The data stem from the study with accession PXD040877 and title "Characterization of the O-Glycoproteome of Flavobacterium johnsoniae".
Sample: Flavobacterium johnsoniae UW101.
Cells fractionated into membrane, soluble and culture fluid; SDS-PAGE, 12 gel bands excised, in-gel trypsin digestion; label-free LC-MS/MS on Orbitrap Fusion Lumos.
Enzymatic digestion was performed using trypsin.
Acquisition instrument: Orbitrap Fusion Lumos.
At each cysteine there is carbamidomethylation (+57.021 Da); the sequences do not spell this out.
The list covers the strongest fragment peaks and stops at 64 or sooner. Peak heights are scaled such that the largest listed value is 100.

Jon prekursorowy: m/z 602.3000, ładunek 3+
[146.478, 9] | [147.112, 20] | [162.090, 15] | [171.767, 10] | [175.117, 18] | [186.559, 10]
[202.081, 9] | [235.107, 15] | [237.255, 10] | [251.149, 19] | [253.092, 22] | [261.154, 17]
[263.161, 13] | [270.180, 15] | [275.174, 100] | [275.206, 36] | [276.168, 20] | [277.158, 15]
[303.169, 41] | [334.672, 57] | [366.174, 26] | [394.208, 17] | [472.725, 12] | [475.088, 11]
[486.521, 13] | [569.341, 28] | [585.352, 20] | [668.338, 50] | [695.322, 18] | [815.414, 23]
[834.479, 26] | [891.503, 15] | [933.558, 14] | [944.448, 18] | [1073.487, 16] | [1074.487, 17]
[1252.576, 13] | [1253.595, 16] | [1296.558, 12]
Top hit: (+26.02)-YIIHDFEEYFFKK
Conf.: 0.85
Not ruled out: none close
Modified residues: an acetaldehyde adduct on the N-terminus | Matched intensity: 68% | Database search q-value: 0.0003 | Protein's organism: Flavobacterium johnsoniae | Measured neutral mass: 1803.878 Da | Stretches of unproven order: Y1-I2
Interpreted peaks: y1 = 147.112, y2 = 275.206, y4 = 569.341, y9 = 1252.576, y10++ = 695.322, b2 = 303.169, b4++ = 277.158, b5 = 668.338, b5++ = 334.672, b6 = 815.414, b7 = 944.448, b7++ = 472.725, b8 = 1073.487, a1 = 162.090, a2 = 275.174, internal-IH = 251.149, internal-HD = 253.092, internal-FK = 276.168, internal-IHD = 366.174, b8 M+1 = 1074.487